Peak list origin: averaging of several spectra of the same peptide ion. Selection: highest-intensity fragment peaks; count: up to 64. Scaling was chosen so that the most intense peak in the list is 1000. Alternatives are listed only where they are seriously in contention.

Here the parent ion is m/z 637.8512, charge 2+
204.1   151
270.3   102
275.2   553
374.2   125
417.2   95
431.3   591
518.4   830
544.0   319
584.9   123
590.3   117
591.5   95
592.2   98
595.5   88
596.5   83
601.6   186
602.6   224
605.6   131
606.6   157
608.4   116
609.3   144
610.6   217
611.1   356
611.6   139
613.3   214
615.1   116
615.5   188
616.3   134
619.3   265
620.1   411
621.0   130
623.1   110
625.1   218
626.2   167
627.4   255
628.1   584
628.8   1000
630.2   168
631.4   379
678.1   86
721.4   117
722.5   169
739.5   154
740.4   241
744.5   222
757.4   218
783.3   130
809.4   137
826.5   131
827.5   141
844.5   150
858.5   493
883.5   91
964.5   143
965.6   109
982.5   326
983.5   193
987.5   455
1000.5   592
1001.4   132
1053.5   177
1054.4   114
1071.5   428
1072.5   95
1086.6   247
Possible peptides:
1) STVENLLSGVAGK - 99%
Modifications: none | Elemental formula: C54H95N15O20 | Calculated mass: 1273.6878 Da | Share of listed intensity explained: 56% | Bond coverage: 10 of 12 | Source protein: Cullin-associated NEDD8-dissociated protein 1 (knd1, Q9P3A8) | Residues: 84-96 | Species: Schizosaccharomyces pombe
Fragment matches: 204.1 -> y2+ | 275.2 -> y3+ | 374.2 -> y4+ | 417.2 -> b4+ | 431.3 -> y5+ | 518.4 -> y6+ | 544.0 -> y11++ | 628.8 -> p-H2O++ | 631.4 -> y7+ | 740.4 -> b7-NH3+ | 744.5 -> y8+ | 757.4 -> b7+ | 826.5 -> b8-H2O+ | 827.5 -> b8-NH3+ | 844.5 -> b8+ | 858.5 -> y9+ | 883.5 -> b9-H2O+ | 982.5 -> b10-H2O+ | 987.5 -> y10+ | 1000.5 -> b10+ | 1001.4 -> b10+ isotope | 1053.5 -> b11-H2O+ | 1054.4 -> b11-H2O+ isotope | 1071.5 -> b11+ | 1072.5 -> b11+ isotope | 1086.6 -> y11+

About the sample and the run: Sample organism: Schizosaccharomyces pombe. Fragmented by CID. MS2 resolution: low (0.5 m/z tolerance).